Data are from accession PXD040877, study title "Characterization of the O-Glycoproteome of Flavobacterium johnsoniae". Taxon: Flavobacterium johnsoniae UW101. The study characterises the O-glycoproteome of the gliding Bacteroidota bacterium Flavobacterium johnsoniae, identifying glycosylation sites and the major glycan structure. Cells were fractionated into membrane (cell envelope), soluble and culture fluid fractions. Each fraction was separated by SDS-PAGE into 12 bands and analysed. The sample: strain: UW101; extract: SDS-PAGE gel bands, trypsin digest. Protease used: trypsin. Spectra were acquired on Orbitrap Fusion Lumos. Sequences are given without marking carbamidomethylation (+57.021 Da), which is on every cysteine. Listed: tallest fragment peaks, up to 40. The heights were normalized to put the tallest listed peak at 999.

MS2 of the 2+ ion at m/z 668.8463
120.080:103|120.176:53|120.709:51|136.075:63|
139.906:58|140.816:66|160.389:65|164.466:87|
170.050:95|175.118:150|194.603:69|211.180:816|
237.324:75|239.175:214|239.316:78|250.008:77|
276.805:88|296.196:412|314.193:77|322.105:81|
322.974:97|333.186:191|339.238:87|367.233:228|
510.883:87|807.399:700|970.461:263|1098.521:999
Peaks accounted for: y1 175.118 | y3 333.186 | y7 807.399 | y8 970.461 | y10 1098.521 | b2 239.175 | b3 296.196 | b4 367.233 | a2 211.180 | a4 339.238 | Imm-Y 136.075
Peptide call: [Delta:H(2)C(2)]-VIGAYPYVDASR - 80% / another sequence or form - 20%